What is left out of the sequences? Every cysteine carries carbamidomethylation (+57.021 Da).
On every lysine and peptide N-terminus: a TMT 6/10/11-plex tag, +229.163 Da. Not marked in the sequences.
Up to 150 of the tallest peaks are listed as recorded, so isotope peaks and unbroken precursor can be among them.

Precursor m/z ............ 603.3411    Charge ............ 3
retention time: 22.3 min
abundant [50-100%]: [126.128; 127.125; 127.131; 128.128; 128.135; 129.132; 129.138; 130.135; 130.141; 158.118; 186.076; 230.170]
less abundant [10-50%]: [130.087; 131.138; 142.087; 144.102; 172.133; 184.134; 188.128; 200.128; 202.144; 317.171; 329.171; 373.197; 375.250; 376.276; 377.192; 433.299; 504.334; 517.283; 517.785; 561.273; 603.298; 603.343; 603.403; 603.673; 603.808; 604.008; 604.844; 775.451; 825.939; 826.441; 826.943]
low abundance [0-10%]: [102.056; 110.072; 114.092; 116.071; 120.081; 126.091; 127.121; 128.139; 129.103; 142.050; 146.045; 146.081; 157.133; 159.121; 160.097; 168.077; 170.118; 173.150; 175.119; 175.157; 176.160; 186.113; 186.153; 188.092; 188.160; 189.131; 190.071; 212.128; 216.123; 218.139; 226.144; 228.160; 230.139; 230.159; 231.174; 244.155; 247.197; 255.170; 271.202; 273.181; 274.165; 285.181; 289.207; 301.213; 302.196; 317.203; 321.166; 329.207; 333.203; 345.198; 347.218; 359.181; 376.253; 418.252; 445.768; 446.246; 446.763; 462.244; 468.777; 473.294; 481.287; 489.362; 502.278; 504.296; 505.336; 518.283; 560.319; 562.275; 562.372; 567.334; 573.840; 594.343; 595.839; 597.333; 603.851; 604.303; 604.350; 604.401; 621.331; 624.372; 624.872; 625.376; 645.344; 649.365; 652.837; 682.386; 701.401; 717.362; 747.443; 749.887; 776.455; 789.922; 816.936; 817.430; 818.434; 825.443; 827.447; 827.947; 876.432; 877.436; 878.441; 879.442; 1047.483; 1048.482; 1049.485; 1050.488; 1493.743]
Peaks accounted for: tag reporter = 130.135; tag reporter = 127.131; tag reporter = 128.128; whole tag = 230.170; tag reporter = 129.138; tag reporter = 127.125; tag reporter = 126.128; tag reporter = 129.132; tag reporter = 130.141; tag reporter = 128.135; tag reporter = 131.138; precursor^3+ isotope = 603.673; precursor^3+ 2nd isotope = 604.008; b3 = 561.273; b5^2+ = 517.283; y2 = 433.299; precursor^3+ = 603.343; b5^2+ isotope = 517.785; y3 = 504.334; y1 = 376.276; y6 = 775.451; b2 = 446.246; y3-NH3^2+ = 244.155; y8^2+ = 624.372; b1 = 317.203; y6 isotope = 776.455; whole tag isotope = 231.174; b5^2+ 2nd isotope = 518.283; y3 isotope = 505.336; y8^2+ isotope = 624.872; b3 isotope = 562.275; a2 = 418.252; precursor-H2O^3+ = 597.333; imm(E) = 102.056; b8^2+ = 652.837; tag reporter = 127.121; a1 = 289.207; tag reporter = 128.139; y5-NH3 = 701.401; y8^2+ 2nd isotope = 625.376
Possible sequences:
1. SEDKN[+0.9840]GDVAGK	99%
Mods: deamidation on N5
Theoretical neutral mass: 1806.9932 Da
Bond coverage: 7 of 10
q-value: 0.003
Protein match: F-box only protein 40 (Fbxo40, P62932)
Organism: Mus musculus

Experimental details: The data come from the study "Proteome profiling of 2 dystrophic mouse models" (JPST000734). Species of origin: Mus musculus. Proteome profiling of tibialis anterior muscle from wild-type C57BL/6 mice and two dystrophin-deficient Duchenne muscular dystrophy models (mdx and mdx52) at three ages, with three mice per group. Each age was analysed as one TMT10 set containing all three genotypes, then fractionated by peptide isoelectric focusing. Experimental condition: strain: C57BL/6 background; material: tibialis anterior muscle; health: mixed: healthy and Duchenne muscular dystrophy models; time: 80 weeks of age; multiplexed genotypes: wild type, mdx, mdx52 (3 mice each); fraction: IEF fraction 30. Proteins were subjected to digestion with trypsin. Note that the data were acquired on Q Exactive with HCD fragmentation.